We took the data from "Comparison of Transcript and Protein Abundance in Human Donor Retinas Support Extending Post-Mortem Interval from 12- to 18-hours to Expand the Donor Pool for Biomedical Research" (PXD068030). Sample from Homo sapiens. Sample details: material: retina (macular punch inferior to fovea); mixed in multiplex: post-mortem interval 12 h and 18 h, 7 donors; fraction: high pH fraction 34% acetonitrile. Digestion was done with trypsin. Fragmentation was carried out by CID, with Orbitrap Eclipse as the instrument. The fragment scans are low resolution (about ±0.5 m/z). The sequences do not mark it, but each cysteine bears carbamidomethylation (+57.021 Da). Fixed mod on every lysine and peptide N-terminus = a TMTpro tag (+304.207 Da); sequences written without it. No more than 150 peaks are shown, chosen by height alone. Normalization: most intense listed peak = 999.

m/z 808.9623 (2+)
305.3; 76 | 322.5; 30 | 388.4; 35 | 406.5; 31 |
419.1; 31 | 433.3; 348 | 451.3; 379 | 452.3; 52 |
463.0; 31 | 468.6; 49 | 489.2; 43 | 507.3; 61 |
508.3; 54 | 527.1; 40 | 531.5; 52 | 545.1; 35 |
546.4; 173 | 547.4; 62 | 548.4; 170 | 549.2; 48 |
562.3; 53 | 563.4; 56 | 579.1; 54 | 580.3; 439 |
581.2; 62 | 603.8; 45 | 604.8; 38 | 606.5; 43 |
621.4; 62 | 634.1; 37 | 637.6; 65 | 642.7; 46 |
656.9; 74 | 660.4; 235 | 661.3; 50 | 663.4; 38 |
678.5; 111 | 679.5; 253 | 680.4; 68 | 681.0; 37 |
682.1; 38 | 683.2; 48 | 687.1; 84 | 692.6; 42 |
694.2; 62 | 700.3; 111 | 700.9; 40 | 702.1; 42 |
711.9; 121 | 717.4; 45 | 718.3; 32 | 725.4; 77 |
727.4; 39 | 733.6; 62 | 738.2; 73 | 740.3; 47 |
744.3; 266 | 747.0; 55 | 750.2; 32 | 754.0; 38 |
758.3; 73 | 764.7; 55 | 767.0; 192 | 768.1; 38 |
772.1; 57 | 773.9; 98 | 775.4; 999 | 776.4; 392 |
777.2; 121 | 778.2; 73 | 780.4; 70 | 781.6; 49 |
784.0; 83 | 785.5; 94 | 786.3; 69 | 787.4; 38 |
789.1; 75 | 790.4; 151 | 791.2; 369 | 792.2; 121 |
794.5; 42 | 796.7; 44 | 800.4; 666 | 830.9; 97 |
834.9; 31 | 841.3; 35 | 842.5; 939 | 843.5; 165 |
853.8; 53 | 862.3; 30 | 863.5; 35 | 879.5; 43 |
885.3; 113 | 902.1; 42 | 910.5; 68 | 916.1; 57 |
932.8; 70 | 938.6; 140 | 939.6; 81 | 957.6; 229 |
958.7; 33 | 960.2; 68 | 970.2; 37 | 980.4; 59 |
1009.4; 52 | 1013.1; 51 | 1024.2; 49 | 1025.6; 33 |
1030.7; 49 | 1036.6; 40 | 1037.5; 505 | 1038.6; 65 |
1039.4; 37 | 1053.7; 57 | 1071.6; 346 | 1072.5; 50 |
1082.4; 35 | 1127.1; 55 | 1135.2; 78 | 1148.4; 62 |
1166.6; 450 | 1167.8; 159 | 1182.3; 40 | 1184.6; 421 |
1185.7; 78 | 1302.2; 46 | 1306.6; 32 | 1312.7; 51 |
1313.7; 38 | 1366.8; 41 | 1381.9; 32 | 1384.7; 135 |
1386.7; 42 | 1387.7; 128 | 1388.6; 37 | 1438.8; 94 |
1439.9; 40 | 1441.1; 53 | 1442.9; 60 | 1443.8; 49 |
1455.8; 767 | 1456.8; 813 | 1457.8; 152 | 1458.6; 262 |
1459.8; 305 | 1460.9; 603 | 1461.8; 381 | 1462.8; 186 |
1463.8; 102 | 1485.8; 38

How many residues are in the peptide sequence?
A total of 8 residues.

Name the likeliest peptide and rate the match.
QINDYVEK
How sure: 99%

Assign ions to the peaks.
- y(1), 451.3
- y(2), 580.3
- y(3), 679.5
- y(4), 842.5
- y(5), 957.6
- y(6), 1071.6
- y(7), 1184.6
- b(1), 433.3
- b(2), 546.4
- b(3), 660.4
- b(4), 775.4
- b(5), 938.6
- b(6), 1037.5
- b(7), 1166.6
- y(2)-H2O, 562.3
- y(2)-NH3, 563.4
- precursor-H2O²⁺, 800.4
- y(1) iso1, 452.3
- b(2) iso1, 547.4
- y(2) iso1, 581.2
- b(3) iso1, 661.3
- y(3) iso1, 680.4
- b(4) iso1, 776.4
- y(4) iso1, 843.5
- b(5) iso1, 939.6
- y(5) iso1, 958.7
- b(6) iso1, 1038.6
- y(6) iso1, 1072.5
- y(7) iso1, 1185.7

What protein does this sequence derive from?
Alpha-1-antitrypsin (SERPINA1, P01009), residues 180 to 187.

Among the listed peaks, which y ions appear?
y1, y2, y3, y4, y5, y6 and y7.

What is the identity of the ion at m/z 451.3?
Ion y(1) is the peak at m/z 451.3: the last residue (K), charge 1+.

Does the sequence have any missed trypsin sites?
No site was missed.